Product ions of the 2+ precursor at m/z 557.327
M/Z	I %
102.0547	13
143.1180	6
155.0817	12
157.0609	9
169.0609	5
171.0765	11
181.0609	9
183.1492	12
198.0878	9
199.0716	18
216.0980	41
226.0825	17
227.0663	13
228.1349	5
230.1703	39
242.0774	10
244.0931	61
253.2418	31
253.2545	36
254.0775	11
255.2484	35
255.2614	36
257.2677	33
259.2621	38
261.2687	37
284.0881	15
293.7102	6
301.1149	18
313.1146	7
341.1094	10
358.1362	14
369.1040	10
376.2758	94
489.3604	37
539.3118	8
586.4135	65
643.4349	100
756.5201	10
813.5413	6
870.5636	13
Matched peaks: [(376.2758, "y1 +K(tmt)"), (489.3604, "y2 +I"), (586.4135, "y3 +P"), (643.4349, "y4 +G"), (756.5201, "y5 +L"), (813.5413, "y6 +G"), (870.5636, "y7 +G"), (244.0931, "b2 +NE"), (301.1149, "b3 +G"), (358.1362, "b4 +G"), (226.0825, "b2-H2O"), (227.0663, "b2-NH3"), (284.0881, "b3-NH3"), (341.1094, "b4-NH3"), (216.0980, "a2"), (155.0817, "int(GP)"), (228.1349, "int(GGL)"), (102.0547, "imm(E)"), (230.1703, "cleaved tag")]
Shortlist:
#1 NEGGLGPIK(tmt) (near certain)
PTMs: a TMT 6/10/11-plex tag on K9; Calculated monoisotopic mass: 1112.6393 Da; Share of listed intensity explained: 61%; Cleavages seen: 7 of 8; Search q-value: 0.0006; From protein: Thioredoxin peroxidase (MGAL_10B074677, A0A8B6GQK5); Observed mass: 1112.639 Da; Order not fixed by the main ion series: N1-E2

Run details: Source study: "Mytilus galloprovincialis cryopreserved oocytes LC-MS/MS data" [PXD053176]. The biological source of the sample is Mytilus galloprovincialis. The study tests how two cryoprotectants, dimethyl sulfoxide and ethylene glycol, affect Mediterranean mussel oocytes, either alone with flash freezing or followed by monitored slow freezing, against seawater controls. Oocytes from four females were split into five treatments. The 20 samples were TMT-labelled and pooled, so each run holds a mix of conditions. Sample conditions: material: oocytes; multiplexed conditions: seawater control, DMSO 1.5 M, ethylene glycol 1.5 M, each cryoprotectant with flash freezing or monitored slow freezing; fraction: 2. Proteolytic enzyme: trypsin. The spectra were recorded on LTQ Orbitrap Elite.